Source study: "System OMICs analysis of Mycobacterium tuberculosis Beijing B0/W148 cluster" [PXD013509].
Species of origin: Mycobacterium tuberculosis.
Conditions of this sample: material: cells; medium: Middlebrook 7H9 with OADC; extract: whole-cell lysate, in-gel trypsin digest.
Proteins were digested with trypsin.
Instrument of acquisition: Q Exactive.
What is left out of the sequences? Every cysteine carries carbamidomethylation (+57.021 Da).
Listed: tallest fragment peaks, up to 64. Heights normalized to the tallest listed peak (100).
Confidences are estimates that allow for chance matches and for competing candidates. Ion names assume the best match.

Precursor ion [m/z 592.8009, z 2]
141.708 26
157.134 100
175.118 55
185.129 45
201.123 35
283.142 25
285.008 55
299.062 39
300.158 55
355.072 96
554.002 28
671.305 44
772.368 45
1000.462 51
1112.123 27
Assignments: 157.134 a2, 300.158 b3, 175.118 y1, 1000.462 y8, 772.368 y6, 185.129 b2, 671.305 y5
ID: ALDLTAYFDR
Conf.: very strong, 99%
Modified residues: none | Elemental formula: C54H81N13O17 | Neutral mass: 1183.587 Da | Order taken from the database: A1-L2, A6-D9